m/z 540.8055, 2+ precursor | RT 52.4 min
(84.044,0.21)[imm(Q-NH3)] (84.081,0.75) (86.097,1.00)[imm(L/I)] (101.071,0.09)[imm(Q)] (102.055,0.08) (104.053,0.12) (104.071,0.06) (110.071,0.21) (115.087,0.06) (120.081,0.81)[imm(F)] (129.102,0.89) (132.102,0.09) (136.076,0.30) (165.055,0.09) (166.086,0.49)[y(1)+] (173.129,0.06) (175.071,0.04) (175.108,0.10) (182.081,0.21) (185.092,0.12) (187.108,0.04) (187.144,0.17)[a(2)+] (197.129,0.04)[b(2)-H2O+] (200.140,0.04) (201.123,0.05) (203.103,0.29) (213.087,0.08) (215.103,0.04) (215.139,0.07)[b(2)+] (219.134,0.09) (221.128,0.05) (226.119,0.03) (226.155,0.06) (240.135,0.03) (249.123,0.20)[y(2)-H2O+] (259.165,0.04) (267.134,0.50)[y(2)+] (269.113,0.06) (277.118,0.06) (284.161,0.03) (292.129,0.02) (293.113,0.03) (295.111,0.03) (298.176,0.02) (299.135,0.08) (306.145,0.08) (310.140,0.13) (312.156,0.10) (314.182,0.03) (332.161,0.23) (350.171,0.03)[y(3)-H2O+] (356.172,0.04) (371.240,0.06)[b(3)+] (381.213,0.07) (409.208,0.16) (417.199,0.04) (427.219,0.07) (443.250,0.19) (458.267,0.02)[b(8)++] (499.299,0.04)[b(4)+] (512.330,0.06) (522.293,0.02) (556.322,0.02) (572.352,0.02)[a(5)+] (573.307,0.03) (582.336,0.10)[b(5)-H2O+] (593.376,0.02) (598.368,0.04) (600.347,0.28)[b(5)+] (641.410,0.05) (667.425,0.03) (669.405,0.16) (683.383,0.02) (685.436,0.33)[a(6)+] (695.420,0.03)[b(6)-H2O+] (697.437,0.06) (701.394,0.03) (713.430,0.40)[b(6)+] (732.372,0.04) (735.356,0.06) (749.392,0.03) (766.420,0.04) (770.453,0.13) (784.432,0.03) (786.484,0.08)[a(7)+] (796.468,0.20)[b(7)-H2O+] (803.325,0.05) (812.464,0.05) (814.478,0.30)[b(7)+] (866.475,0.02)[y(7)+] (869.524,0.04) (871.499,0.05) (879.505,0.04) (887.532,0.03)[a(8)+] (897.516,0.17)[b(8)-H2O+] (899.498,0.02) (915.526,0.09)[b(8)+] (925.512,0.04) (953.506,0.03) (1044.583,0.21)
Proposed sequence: TLRQTITTF - near certain, 99%
Mods: none
Calculated mass: 1079.5975 Da
Matched intensity: 46%
Cleavages seen: 7 of 8
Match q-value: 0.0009
Protein: Nuclear receptor coactivator 4 (NCOA4, Q13772)
Location: 146-154
Measured neutral mass: 1079.596 Da

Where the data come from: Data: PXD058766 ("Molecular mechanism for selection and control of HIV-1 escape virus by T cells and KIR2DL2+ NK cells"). Species listed for the study: Homo sapiens and Human immunodeficiency virus 1. HLA class I-peptide complexes immunoprecipitated with W6/32 from infected cells, acid-eluted, RP-HPLC pre-fractionated into odd/even pools; nanoLC C18 60 min gradient, Q Exactive HF-X DDA, HCD. Experimental condition: strain: CD4.221-C*12:02; material: B lymphoblastoid cells; treatment: HIV-1 NL4-3 PolV472A infection; genotype: virus Pol V472A mutant; time: 3 days post infection; extract: HLA class I peptides (W6/32 immunoprecipitation); fraction: even fraction pool. Enzyme: none (no digestion step).